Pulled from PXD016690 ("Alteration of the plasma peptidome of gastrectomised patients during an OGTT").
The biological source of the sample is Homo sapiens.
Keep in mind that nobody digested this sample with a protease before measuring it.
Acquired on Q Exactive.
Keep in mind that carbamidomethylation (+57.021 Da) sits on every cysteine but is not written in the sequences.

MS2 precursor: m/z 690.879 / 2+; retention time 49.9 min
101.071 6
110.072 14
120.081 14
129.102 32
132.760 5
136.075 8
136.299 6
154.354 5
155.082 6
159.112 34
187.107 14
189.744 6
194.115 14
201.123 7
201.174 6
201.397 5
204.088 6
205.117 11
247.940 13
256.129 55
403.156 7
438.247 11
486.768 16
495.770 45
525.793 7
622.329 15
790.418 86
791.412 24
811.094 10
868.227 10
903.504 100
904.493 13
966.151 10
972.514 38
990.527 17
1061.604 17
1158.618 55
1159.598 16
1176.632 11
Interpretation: [Acetyl]-AAPRPSPAISVSVS (0.90)
PTMs: acetylation on the N-terminus
Monoisotopic mass: 1379.7409 Da
Cleavages seen: 6 of 13
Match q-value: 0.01
Source protein: Zyxin (ZYX, Q15942)
Measured neutral mass: 1379.743 Da
Residues whose order the peaks leave open: A1-R4, P5-S6, P7-A8, V11-S12, V13-S14
Assigned peaks:
187.107  y2-H2O
201.123  internal-IS
205.117  y2
256.129  internal-SPA
438.247  b4
486.768  b10-H2O^2+
495.770  b10^2+
622.329  b6
790.418  b8
903.504  b9
972.514  b10-H2O
990.527  b10
1158.618  b12-H2O
1159.598  b12-NH3
1176.632  b12